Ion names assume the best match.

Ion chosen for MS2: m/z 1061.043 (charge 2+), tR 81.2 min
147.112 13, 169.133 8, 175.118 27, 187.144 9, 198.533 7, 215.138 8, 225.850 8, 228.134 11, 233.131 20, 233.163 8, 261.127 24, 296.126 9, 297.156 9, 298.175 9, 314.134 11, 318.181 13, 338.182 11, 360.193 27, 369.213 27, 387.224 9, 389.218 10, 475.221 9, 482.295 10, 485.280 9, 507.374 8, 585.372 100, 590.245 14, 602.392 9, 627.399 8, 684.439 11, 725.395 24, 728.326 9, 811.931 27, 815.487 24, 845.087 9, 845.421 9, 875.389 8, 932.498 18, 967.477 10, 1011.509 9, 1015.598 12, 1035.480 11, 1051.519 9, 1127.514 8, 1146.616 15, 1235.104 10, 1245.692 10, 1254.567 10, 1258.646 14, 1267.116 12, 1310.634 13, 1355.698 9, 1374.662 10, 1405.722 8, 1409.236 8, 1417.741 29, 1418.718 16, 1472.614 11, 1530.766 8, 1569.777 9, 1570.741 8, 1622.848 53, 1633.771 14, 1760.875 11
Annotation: 175.118 y1 +R, 585.372 y5, 684.439 y6 +V, 815.487 y7 +M, 1015.598 y9 +TV, 1405.722 y12 +M[+15.9949]DQ, 318.181 b3 +FIG, 389.218 b4 +A, 1633.771 b15, 1569.777 b15-CH4SO, 233.163 a2, 228.134 int GAV, 298.175 int PSL
Peptide candidates:
- FIGAVNNM[+15.9949]DQTVMVPSLLR - high
Calculated mass: 2120.0758 Da
Explained intensity: 28%
Bonds covered: 9 of 18
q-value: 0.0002
Taxon: Homo sapiens
Measured neutral mass: 2120.071 Da
Order taken from the database: F1-G3, V5-N7, M8-Q10, T11-V12, S16-L18

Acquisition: The sample was sourced from Homo sapiens. Enzyme used for proteolysis: trypsin. Instrument and fragmentation method: Q Exactive HF-X, HCD.